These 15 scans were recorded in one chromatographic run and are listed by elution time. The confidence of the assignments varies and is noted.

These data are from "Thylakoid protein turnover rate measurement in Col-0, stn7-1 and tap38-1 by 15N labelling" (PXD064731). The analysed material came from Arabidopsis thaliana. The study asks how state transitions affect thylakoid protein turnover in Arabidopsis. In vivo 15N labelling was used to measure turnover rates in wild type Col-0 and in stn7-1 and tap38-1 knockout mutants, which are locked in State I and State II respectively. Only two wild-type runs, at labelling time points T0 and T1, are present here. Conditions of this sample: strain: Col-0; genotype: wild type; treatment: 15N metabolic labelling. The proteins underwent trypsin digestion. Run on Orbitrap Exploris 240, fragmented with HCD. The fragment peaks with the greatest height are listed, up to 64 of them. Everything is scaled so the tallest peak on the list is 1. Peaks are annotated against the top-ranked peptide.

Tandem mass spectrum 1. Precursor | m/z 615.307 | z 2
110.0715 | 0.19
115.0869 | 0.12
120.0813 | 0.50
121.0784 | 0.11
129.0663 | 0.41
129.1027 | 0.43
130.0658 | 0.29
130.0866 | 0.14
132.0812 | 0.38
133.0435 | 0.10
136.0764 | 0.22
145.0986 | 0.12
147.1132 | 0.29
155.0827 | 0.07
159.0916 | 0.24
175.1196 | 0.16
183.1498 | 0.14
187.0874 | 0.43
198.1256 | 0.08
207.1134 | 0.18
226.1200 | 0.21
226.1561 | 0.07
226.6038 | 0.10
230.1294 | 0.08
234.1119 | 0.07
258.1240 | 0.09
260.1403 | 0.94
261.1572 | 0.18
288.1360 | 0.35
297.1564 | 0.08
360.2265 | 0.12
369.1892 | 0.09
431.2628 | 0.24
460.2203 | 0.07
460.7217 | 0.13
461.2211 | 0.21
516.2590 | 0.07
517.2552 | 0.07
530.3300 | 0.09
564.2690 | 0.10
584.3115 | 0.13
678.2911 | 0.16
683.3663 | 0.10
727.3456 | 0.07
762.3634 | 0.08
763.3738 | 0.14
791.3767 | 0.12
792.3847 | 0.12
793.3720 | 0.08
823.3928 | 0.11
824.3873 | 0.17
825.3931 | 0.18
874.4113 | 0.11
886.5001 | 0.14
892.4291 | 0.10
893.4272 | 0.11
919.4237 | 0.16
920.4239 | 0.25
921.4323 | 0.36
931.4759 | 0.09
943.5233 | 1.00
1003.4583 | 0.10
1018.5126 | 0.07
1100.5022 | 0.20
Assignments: 120.0813: imm(F), 175.1196: y1+, 226.1561: b2+, 727.3456: y5+, 874.4113: y6+, 1003.4583: y7+, 1100.5022: y8+
Matches:
1. KPEFEEFFR via the M+1 peak | strong, 85%
Mods: none
Chemical formula: C59H81N13O16
Theoretical neutral mass: 1227.5924 Da

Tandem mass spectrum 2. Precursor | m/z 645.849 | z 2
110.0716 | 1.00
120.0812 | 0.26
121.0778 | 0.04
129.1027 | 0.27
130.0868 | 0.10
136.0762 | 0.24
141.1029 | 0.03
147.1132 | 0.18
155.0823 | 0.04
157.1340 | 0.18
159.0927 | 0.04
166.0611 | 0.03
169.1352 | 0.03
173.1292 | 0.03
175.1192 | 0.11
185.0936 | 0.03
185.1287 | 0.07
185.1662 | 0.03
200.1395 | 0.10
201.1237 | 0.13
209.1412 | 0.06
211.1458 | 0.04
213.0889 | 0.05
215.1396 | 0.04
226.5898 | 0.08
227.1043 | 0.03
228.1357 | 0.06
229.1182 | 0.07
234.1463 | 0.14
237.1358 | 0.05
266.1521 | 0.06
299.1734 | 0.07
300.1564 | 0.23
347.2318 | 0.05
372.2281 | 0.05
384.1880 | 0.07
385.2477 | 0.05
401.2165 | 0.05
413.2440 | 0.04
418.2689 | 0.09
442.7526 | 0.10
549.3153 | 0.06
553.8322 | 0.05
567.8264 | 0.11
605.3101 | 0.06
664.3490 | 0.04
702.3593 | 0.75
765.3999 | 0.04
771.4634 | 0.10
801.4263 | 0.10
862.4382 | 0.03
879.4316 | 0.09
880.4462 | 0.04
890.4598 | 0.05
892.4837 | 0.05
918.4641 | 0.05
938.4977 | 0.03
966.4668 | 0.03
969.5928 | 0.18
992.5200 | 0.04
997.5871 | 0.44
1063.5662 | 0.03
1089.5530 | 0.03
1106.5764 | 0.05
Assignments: 120.0812: imm(F), 157.1340: a2+, 175.1192: y1+, 185.1287: b2+, 299.1734: b3+, 549.3153: y4+, 664.3490: y5+, 765.3999: y6+, 879.4316: y7+, 992.5200: y8+, 1089.5530: y9-NH3+, 1106.5764: y9+
Matches:
1. AINLNTN[Deamidated]NFIR | strong, 85%
Mods: deamidation on N7
Chemical formula: C56H91N17O18
Theoretical neutral mass: 1289.6728 Da

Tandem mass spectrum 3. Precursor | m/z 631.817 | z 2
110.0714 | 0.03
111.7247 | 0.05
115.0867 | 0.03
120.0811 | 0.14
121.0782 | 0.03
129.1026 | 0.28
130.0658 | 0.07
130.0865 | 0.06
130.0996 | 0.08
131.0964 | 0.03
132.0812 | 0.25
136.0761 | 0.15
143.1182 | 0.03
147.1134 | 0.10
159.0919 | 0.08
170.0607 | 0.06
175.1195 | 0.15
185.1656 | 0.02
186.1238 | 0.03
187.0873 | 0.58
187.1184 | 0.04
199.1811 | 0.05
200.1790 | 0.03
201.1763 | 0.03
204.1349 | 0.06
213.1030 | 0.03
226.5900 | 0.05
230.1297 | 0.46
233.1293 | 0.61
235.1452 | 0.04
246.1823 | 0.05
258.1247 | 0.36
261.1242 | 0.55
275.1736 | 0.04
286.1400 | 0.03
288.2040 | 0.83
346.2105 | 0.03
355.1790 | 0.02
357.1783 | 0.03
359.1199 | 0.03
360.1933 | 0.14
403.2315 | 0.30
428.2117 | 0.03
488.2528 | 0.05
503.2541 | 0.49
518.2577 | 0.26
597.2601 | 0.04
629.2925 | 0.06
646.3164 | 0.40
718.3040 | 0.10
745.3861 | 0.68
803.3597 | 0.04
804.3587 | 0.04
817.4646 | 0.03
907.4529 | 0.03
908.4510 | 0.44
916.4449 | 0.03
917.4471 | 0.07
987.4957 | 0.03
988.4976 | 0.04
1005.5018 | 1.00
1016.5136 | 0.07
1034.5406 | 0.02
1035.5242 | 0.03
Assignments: 136.0761: imm(Y), 159.0919: imm(W), 175.1195: y1+, 230.1297: a2+, 233.1293: internal PY-CO, 258.1247: b2+, 261.1242: internal PY, 288.2040: y2+, 355.1790: b3+, 359.1199: internal QN[Deamidated]D, 360.1933: internal PYV, 403.2315: y3+, 488.2528: internal PYVQ, 503.2541: y8++, 518.2577: y4+, 629.2925: y5-NH3+, 646.3164: y5+, 718.3040: internal PYVQN[Deamidated]D, 745.3861: y6+, 908.4510: y7+, 987.4957: y8-H2O+, 1005.5018: y8+
Matches:
1. AWPYVQN[Deamidated]DLR | very strong, 99%
Mods: deamidation on N7
Chemical formula: C58H83N15O17
Theoretical neutral mass: 1261.6091 Da

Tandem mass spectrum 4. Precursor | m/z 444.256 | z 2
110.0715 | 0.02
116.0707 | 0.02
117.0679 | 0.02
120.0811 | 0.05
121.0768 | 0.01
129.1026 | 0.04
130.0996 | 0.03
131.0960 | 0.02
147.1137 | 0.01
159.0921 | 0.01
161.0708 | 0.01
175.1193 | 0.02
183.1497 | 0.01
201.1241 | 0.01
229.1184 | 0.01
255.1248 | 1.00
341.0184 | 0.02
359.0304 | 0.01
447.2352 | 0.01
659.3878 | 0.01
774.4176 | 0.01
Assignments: 129.1026: y1-H2O+, 147.1137: y1+, 159.0921: imm(W), 201.1241: a2+, 229.1184: b2+, 447.2352: y3+, 659.3878: y5+, 774.4176: y6+
Matches:
1. LDLVNWK | strong, 85%
Mods: none
Chemical formula: C42H66N10O11
Theoretical neutral mass: 886.4913 Da

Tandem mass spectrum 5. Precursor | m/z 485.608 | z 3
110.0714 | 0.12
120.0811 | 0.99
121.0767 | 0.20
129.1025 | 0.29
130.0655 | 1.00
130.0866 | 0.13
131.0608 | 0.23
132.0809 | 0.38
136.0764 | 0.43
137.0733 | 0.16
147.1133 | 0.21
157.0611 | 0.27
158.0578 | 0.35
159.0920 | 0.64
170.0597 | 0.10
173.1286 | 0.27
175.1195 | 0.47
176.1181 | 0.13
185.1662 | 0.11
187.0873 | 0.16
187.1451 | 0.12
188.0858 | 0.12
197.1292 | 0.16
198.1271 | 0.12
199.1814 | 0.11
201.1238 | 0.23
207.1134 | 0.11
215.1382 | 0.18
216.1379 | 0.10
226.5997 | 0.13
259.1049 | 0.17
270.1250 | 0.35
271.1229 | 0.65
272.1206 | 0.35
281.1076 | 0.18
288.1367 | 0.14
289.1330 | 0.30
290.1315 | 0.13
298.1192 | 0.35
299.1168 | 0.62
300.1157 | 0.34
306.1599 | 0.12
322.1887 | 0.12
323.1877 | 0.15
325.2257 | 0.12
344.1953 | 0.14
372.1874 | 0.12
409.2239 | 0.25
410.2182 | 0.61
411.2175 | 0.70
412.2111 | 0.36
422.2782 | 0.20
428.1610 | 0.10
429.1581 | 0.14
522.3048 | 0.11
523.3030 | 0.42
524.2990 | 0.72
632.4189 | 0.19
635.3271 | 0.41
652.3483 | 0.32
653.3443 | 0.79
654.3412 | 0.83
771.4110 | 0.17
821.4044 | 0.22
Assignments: 159.0920: imm(W), 175.1195: y1+, 289.1330: y2-NH3+, 306.1599: y2+, 325.2257: b3+, 422.2782: b4+, 632.4189: b6+, 635.3271: y5+, 654.3412: y11-NH3++, 821.4044: y6+
Matches:
1. KPVPPIWSEIMR via the M+2 peak | very strong, 99%
Mods: none
Chemical formula: C68H109N17O16S
Theoretical neutral mass: 1451.7959 Da

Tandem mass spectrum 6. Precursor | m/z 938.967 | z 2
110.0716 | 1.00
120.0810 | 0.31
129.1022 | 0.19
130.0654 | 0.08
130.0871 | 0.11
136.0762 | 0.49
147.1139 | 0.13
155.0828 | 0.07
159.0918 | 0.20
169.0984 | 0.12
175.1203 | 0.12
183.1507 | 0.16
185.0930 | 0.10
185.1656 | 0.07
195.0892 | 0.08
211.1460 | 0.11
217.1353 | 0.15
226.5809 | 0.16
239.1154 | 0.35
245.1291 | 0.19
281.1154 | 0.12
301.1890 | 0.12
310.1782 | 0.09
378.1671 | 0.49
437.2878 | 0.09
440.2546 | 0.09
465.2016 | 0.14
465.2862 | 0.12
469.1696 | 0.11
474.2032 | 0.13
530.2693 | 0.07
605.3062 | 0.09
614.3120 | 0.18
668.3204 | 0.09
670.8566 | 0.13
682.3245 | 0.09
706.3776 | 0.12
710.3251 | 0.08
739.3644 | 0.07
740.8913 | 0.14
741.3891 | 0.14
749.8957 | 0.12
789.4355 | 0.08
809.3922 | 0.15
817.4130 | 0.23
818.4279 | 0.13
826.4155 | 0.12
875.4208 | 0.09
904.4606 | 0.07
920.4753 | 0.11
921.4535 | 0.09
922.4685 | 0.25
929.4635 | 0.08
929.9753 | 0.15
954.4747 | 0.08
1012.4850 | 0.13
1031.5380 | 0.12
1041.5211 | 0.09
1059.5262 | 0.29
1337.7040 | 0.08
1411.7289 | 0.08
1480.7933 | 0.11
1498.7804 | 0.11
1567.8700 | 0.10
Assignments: 110.0716: imm(H), 120.0810: imm(F), 169.0984: internal PA, 185.0930: internal SP, 217.1353: internal PF-CO, 239.1154: b2+, 245.1291: internal PF, 281.1154: y2+, 378.1671: y3+, 440.2546: internal PALAS, 465.2016: y4+, 469.1696: b4+, 530.2693: b10++, 605.3062: b12-H2O++, 614.3120: b12++, 670.8566: b13++, 682.3245: a7+, 706.3776: b14++, 710.3251: b7+, 740.8913: b15-H2O++, 741.3891: b15-H2O++ isotope, 749.8957: b15++, 809.3922: b8+, 817.4130: y8+, 904.4606: b9-H2O+, 922.4685: b9+, 929.4635: prec-H2O++, 929.9753: prec-NH3++, 954.4747: y9+, 1031.5380: a10+, 1041.5211: b10-H2O+, 1059.5262: b10+, 1411.7289: b14+, 1498.7804: b15+
Matches:
1. HTDDAGLVLHPALASPFD via the M+1 peak | very strong, 99%
Mods: none
Chemical formula: C84H126N22O27
Theoretical neutral mass: 1874.9163 Da

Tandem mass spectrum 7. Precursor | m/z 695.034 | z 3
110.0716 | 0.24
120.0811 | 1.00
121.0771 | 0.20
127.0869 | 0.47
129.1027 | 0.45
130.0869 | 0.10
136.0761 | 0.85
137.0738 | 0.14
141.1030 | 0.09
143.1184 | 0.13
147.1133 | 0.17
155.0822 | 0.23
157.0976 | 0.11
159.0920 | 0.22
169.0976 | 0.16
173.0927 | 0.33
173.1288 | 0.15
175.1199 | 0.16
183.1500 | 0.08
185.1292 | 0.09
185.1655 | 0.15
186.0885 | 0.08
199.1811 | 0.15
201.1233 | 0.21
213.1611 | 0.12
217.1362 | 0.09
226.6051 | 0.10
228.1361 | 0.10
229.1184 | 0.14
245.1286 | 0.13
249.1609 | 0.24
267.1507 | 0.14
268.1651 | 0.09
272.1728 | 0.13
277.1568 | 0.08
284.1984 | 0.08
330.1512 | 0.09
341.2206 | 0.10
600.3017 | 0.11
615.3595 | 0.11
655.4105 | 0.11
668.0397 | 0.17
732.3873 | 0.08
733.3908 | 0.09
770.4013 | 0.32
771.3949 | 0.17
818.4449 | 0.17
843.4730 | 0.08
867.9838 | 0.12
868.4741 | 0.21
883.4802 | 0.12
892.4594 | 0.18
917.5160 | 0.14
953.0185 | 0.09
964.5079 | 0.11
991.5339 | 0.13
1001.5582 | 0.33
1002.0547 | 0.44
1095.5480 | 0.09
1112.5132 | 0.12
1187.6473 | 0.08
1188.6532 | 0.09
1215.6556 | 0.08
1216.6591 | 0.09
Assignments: 110.0716: imm(H), 120.0811: imm(F), 127.0869: a2+, 129.1027: y1-H2O+, 130.0869: y1-NH3+, 147.1133: y1+, 155.0822: b2+, 600.3017: b12++, 770.4013: y6+, 868.4741: y15-H2O++, 883.4802: y7+, 892.4594: b9+, 964.5079: y17++
Matches:
1. GPSSEALHLGHLIPFMFTK via the M+1 peak | weak, 50%
2. IHMHTLLEQFGRETSRK | very weak, 10%

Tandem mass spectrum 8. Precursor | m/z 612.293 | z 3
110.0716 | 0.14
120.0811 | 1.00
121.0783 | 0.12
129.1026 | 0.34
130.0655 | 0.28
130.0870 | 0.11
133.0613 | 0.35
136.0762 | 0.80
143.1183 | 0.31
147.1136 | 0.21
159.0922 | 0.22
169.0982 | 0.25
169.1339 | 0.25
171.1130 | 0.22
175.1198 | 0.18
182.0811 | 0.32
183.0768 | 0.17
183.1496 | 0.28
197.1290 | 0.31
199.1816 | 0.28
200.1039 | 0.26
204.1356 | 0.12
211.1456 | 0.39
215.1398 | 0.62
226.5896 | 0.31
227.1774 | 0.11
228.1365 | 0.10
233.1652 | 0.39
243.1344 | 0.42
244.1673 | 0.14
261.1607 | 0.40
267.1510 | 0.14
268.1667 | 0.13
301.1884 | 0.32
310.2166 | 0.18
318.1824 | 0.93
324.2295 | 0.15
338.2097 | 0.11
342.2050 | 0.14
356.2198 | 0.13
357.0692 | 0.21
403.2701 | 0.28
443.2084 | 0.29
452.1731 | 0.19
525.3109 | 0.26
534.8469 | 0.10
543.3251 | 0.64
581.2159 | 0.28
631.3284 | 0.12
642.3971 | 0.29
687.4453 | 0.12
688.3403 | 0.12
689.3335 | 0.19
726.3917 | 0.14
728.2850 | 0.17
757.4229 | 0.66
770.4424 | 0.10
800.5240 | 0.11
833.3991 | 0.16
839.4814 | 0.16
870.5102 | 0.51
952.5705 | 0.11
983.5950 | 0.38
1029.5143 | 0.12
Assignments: 120.0811: imm(F), 129.1026: y1-H2O+, 130.0870: y1-NH3+, 136.0762: imm(Y), 147.1136: y1+, 159.0922: imm(W), 183.0768: b2-NH3+, 200.1039: b2+, 244.1673: y2+, 452.1731: b4+, 581.2159: b5+, 631.3284: y5+, 728.2850: b6+
Matches:
1. AQVEEFYVITWNSPK with an aluminium ion in place of three protons (+23.958 Da); the site is not settled | moderate, 75%

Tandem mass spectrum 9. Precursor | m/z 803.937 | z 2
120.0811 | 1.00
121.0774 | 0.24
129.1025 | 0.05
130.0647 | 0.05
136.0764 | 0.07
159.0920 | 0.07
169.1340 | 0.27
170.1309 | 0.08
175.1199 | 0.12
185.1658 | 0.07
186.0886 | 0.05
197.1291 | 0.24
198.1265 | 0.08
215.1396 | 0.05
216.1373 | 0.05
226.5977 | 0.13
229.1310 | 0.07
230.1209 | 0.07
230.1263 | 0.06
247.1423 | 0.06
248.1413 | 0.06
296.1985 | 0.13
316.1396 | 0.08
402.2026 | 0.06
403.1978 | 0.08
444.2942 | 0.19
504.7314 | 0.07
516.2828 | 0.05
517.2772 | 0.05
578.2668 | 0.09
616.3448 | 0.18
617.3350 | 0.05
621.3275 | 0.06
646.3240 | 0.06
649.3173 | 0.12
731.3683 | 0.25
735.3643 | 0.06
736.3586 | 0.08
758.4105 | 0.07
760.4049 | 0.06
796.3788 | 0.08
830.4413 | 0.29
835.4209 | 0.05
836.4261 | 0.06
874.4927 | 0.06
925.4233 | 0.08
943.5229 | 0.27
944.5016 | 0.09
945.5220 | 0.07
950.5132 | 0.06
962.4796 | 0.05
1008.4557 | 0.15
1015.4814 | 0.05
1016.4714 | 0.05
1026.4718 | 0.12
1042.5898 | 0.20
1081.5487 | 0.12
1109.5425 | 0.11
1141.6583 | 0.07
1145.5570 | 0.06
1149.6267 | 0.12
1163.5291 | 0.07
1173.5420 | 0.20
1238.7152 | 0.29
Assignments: 120.0811: imm(F), 159.0920: imm(W), 175.1199: y1+, 874.4927: y7+, 945.5220: y8+, 1149.6267: y10+
Matches:
1. SAGQLGFAGILVWMR via the M+1 peak | moderate, 65%

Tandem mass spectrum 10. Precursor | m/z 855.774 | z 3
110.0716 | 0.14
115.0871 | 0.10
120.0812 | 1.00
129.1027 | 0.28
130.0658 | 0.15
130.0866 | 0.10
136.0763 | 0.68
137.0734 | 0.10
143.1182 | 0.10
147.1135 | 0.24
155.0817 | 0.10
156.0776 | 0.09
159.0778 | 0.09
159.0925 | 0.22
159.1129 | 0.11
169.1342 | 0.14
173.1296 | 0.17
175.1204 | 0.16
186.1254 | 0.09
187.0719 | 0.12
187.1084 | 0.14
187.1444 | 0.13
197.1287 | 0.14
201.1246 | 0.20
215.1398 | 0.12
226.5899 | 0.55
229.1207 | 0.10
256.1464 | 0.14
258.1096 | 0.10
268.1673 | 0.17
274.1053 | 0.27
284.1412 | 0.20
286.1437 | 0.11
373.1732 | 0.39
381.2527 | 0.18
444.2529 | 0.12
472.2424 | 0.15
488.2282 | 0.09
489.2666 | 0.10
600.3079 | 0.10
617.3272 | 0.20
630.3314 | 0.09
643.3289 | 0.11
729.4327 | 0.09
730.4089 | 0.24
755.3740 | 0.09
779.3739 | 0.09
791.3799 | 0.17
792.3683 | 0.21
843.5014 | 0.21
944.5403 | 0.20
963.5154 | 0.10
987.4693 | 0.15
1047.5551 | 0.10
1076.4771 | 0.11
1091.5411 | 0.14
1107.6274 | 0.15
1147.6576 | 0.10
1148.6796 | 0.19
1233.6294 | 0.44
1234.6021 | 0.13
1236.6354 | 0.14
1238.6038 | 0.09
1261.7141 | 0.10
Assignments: 120.0812: imm(F), 129.1027: y1-H2O+, 130.0866: y1-NH3+, 136.0763: imm(Y), 147.1135: y1+, 159.0778: internal GE-CO, 159.0925: imm(W), 159.1129: a2+, 169.1342: internal VP-CO, 187.0719: internal GE, 187.1084: b2+, 187.1444: internal TL-CO, 197.1287: internal VP, 201.1246: internal EV-CO, 215.1398: internal TL, 229.1207: internal EV, 256.1464: internal PW-CO, 258.1096: internal EQ, 274.1053: internal SGE, 284.1412: internal PW, 373.1732: b4+, 472.2424: b5+, 488.2282: internal PWFG, 489.2666: y4+, 600.3079: y5-NH3+, 617.3272: y5+, 730.4089: y6+, 755.3740: b7+, 843.5014: y7+, 944.5403: y8+, 1233.6294: y21++, 1236.6354: y10+
Matches:
1. VSGEVPWFGIEQEYTLLQQN[Deamidated]VK | moderate, 65%
2. VSGEVPWFGIEQEYTLLQQ[Deamidated]NVK | very weak, 35%

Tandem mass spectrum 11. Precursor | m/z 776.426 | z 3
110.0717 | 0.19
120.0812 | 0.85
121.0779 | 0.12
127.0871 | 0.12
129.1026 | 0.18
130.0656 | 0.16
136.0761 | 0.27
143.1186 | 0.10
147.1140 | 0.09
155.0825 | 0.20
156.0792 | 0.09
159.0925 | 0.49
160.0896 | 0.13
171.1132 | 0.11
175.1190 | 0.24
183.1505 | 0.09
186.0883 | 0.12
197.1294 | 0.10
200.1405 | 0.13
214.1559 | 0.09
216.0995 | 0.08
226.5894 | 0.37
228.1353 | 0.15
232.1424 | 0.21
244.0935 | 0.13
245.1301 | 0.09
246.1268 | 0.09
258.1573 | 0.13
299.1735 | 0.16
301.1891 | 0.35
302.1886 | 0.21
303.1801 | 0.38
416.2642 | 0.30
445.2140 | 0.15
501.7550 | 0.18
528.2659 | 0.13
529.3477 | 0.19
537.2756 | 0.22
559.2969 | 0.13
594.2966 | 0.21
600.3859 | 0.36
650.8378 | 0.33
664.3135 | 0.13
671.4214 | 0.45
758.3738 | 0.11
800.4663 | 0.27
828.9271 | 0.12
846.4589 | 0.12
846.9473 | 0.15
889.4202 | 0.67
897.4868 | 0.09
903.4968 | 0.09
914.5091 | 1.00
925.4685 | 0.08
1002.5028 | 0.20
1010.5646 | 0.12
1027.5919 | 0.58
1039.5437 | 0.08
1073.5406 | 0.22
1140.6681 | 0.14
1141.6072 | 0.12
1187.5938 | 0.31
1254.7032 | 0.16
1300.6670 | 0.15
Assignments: 120.0812: imm(F), 127.0871: internal PG-CO, 155.0825: internal PG, 175.1190: y1+, 186.0883: internal AN, 200.1405: internal NL-CO, 216.0995: internal SGA, 228.1353: internal NL, 232.1424: y2+, 244.0935: internal NE, 258.1573: b2+, 299.1735: internal LAN, 303.1801: y3+, 416.2642: y4+, 445.2140: b9++, 501.7550: b10++, 528.2659: b11-H2O++, 529.3477: y5+, 537.2756: b11++, 559.2969: b5+, 594.2966: b12++, 600.3859: y6+, 650.8378: b13++, 671.4214: y7+, 800.4663: y8+, 828.9271: b16++, 889.4202: b9+, 897.4868: y9-NH3+, 914.5091: y9+, 1002.5028: b10+, 1010.5646: y10-NH3+, 1027.5919: y10+, 1073.5406: b11+, 1140.6681: y11+, 1187.5938: b12+, 1300.6670: b13+
Matches:
1. RTPGFSGADLANLLNEAAILAGR | very strong, 99%
Mods: none
Chemical formula: C101H167N31O32
Theoretical neutral mass: 2326.2393 Da
Specificity: one end was not made by the enzyme

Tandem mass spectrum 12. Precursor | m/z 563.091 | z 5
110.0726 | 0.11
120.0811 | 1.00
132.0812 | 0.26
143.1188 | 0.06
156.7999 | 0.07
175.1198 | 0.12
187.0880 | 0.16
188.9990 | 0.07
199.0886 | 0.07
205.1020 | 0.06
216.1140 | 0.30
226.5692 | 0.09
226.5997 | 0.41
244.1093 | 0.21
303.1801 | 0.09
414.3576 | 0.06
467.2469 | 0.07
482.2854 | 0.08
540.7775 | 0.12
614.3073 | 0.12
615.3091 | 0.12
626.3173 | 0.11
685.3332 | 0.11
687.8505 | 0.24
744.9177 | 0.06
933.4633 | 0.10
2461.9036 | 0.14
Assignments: 110.0726: imm(H), 120.0811: imm(F), 175.1198: y1+, 216.1140: a2+, 244.1093: b2+, 303.1801: y3+, 467.2469: y8++, 540.7775: y9++, 614.3073: y10++, 626.3173: y5+, 687.8505: y11++
Matches:
1. GWFTFGHASFALLFFFGHIWHGAR via the M+2 peak | strong, 90%
Mods: none
Chemical formula: C142H181N35O27
Theoretical neutral mass: 2808.3866 Da

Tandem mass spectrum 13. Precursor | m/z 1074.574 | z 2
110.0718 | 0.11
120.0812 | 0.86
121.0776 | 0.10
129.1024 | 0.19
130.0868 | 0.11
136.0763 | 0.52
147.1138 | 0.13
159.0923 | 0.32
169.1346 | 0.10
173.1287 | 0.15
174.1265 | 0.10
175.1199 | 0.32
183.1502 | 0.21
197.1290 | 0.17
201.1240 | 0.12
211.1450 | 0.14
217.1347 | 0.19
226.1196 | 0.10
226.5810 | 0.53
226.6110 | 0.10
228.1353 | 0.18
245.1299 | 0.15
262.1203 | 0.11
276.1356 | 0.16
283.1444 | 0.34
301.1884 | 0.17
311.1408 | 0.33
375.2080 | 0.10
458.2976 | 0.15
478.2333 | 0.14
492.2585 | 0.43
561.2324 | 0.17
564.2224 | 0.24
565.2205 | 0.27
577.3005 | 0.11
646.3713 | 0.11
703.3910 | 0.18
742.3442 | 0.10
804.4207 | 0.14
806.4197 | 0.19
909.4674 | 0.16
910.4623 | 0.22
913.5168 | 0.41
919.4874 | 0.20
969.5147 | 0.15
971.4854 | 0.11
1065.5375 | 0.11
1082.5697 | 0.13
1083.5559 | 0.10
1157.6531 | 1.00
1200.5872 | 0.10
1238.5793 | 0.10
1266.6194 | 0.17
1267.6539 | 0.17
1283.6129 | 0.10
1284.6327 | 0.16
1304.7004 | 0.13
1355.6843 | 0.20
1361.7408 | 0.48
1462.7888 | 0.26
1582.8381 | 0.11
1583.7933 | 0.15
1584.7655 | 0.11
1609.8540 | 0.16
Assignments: 120.0812: imm(F), 136.0763: imm(Y), 175.1199: y1+, 183.1502: internal PL-CO, 211.1450: internal PL, 217.1347: internal FP-CO, 228.1353: internal IN, 245.1299: internal FP, 262.1203: internal NF, 283.1444: a2+, 311.1408: b2+, 646.3713: y5+, 703.3910: y6+, 913.5168: y8+, 1065.5375: prec-NH3++, 1157.6531: y10+, 1304.7004: y11+, 1361.7408: y12+, 1462.7888: y13+, 1609.8540: y14+
Matches:
1. FYINFTGFPFPLGPFLNR via the M+1 peak | strong, 85%
2. FYIN[Deamidated]FTGFPFPLGPFLNR | very weak, 10%
Mods: none
Chemical formula: C109H147N23O23
Theoretical neutral mass: 2146.1040 Da

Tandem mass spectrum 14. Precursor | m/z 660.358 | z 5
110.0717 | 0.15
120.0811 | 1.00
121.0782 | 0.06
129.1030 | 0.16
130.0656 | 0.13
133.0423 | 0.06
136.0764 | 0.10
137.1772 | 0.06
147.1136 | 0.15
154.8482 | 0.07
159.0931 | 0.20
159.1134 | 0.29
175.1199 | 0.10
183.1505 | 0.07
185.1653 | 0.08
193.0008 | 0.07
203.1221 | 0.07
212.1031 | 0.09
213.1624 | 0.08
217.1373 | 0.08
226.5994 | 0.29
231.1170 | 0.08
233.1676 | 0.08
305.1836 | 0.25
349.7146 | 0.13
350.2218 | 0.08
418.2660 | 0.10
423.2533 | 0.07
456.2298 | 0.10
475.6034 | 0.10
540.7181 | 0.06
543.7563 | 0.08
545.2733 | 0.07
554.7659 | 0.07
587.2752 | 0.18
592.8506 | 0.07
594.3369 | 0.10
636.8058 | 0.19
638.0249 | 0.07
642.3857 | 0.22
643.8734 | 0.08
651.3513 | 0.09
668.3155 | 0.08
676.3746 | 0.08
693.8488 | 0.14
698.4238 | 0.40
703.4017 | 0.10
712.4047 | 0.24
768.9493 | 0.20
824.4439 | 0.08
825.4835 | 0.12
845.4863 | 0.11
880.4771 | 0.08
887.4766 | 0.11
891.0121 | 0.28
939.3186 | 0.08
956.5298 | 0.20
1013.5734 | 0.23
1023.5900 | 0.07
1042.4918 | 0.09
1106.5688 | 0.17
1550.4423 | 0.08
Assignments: 110.0717: imm(H), 120.0811: imm(F), 129.1030: y1-H2O+, 136.0764: imm(Y), 147.1136: y1+, 159.0931: imm(W), 159.1134: a2+, 185.1653: internal VL-CO, 203.1221: internal MV-CO, 213.1624: internal VL, 231.1170: internal MV, 350.2218: internal LHV, 456.2298: b8++, 587.2752: b10++, 594.3369: y10++, 636.8058: b11++, 638.0249: y16+++, 643.8734: y11++, 703.4017: y12-H2O++, 712.4047: y12++, 768.9493: y13++, 825.4835: y14++, 891.0121: y15++, 956.5298: y16++, 1023.5900: y9-NH3+, 1042.4918: b9+
Matches:
1. SVHRWSASMMVLMMILHVFRVYLTGGFK via the M+1 peak | strong, 90%
Mods: none
Chemical formula: C152H238N40O34S4
Theoretical neutral mass: 3295.7007 Da

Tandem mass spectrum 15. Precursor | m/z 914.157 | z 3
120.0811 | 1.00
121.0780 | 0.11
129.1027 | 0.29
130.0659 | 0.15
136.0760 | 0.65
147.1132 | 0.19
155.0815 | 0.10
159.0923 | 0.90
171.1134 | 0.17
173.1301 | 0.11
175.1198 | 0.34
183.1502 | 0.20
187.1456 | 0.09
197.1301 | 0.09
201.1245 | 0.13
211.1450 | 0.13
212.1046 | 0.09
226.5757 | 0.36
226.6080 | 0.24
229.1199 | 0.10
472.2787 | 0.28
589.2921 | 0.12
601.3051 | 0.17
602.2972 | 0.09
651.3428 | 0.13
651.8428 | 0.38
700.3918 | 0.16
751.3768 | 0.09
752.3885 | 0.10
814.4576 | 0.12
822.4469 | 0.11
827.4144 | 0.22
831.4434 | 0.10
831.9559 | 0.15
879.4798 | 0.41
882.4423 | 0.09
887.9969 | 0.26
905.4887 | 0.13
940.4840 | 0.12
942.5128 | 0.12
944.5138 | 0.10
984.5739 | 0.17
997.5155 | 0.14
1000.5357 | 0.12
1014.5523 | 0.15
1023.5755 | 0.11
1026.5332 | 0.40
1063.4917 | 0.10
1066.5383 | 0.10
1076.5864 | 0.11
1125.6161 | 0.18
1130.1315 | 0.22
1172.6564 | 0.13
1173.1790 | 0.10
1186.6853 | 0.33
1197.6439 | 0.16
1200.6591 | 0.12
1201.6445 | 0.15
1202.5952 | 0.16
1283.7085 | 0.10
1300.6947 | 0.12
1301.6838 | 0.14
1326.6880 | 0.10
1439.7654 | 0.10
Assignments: 120.0811: imm(F), 136.0760: imm(Y), 175.1198: y1+, 601.3051: b12++, 822.4469: y7+, 827.4144: b8+, 879.4798: y8+, 940.4840: b9+, 997.5155: b10+, 1026.5332: y9+, 1125.6161: y10+
Matches:
1. HFDAGSVLLGFGVLEAVFGGVNTYLR via the M+2 peak | strong, 90%
Mods: none
Chemical formula: C128H192N32O35
Theoretical neutral mass: 2737.4228 Da